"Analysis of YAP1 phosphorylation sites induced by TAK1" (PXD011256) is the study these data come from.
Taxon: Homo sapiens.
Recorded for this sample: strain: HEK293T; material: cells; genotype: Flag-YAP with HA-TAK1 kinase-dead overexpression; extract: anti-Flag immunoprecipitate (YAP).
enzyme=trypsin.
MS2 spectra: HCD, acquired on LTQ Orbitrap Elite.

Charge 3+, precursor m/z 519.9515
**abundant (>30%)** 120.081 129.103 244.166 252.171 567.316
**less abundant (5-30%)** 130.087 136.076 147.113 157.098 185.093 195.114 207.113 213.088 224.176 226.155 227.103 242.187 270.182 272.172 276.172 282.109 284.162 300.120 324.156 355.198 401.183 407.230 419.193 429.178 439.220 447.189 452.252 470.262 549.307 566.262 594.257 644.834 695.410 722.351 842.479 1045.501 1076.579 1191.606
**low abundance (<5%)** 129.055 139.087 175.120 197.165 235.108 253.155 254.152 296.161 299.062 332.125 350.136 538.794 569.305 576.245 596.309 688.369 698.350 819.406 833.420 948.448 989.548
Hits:
- (fo)-KLPDSFFKPPEPK - tentative
- K(fo)LPDSFFKPPEPK - speculative
The fragments leave the site open.
From protein: Transcriptional coactivator YAP1 (YAP1, P46937) | Residues: 90-102
What each peak is under the best match: 129.10 -> a1+, 567.32 -> y5+, 244.17 -> y2+, 252.17 -> b2-H2O+, 120.08 -> Imm-F, 270.18 -> b2+, 324.16 -> internal PPE, 213.09 -> internal PD, 242.19 -> a2+, 300.12 -> internal PDS, 226.16 -> y2-H2O+, 147.11 -> y1+, 470.26 -> y4+, 185.09 -> internal PD-CO, 157.10 -> b1+, 842.48 -> y7+, 695.41 -> y6+, 447.19 -> internal PDSF, 276.17 -> internal FK, 644.83 -> y11++, 355.20 -> y3-H2O+, 452.25 -> y4-H2O+, 282.11 -> internal PDS-H2O, 1076.58 -> y9+, 549.31 -> y5-H2O+, 722.35 -> internal PDSFFK, 130.09 -> y1-NH3+, 284.16 -> y5++, 1191.61 -> y10+, 594.26 -> internal PDSFF, 195.11 -> internal PP, 207.11 -> internal SF-CO, 227.10 -> internal PE, 989.55 -> y8+, 332.13 -> internal DSF-H2O, 253.16 -> b2-NH3+, 538.79 -> y9++, 235.11 -> internal SF, 350.14 -> internal DSF, 698.35 -> b6-H2O+, 596.31 -> y10++